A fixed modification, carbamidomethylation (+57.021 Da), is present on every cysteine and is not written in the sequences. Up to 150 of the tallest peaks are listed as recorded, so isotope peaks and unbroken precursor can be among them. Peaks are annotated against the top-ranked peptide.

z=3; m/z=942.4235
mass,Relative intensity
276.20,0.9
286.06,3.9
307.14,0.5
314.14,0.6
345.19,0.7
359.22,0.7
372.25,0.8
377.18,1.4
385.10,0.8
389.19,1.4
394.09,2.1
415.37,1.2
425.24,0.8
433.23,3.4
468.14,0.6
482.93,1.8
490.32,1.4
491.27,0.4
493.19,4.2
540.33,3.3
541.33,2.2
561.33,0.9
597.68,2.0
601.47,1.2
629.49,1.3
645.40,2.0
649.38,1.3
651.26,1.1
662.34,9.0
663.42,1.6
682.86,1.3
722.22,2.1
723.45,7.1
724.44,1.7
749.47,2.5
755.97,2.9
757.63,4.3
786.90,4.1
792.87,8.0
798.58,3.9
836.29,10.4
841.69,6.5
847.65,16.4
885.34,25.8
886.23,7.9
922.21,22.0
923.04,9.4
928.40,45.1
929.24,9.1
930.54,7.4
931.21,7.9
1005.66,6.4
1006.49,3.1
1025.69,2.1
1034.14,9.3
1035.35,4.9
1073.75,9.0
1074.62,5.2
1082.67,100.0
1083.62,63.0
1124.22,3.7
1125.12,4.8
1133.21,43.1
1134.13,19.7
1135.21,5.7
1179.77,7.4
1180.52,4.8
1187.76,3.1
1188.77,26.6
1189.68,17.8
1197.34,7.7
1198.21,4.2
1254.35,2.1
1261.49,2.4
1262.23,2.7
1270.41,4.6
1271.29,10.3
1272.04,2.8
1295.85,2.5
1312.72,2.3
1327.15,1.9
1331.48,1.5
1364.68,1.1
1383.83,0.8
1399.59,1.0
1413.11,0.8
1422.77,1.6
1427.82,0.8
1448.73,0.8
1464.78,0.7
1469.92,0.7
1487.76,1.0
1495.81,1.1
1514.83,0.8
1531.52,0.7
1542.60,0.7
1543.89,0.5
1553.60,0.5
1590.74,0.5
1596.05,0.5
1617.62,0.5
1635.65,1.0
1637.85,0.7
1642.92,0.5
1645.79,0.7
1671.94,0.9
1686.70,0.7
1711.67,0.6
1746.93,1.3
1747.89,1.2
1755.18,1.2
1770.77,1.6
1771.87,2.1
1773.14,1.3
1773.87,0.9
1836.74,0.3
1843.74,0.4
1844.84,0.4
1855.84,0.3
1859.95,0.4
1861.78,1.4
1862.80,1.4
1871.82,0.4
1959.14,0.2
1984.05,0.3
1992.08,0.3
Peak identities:
394.09: y3 +SCK
493.19: y4 +V
723.45: y6 +TE
836.29: y7 +I
540.33: y9++ +DK
1771.87: y15
1005.66: y17++ +HT
1034.14: y18++ +G
1082.67: y19++ +P
722.22: y19+++
1133.21: y20++ +T
755.97: y20+++
1197.34: y21++ +Q
847.65: y22+++ +F
885.34: y23+++ +L
286.06: b2 +[Carbamyl]-EL
433.23: b3 +F
662.34: b5 +QT
1312.72: b11
1073.75: y19-H2O++
1124.22: y20-H2O++
922.21: b16-H2O++
928.40: y16-H2O++ or y16-NH3++
663.42: b5 isotope
724.44: y6 isotope
Interpretation: [Carbamyl]-ELFQTPGHTEESMTDDKITEVSCK, 0.85 or something else, 0.15
Modified residues: carbamylation on the N-terminus
Calculated mass: 2824.2531 Da
Error: -1.6 ppm
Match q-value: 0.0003
Species: Homo sapiens
Observed mass: 2824.249 Da
Order not shown by the fragments: H8-T9, S12-D15, D16-K17, T19-E20, S22-K24

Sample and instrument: The study's record names Homo sapiens and Mus musculus. Sample details: method: CID, ion trap MS/MS peak list (MaxQuant). enzyme=trypsin. Fragments were measured at unit resolution, so match them within 0.5 m/z.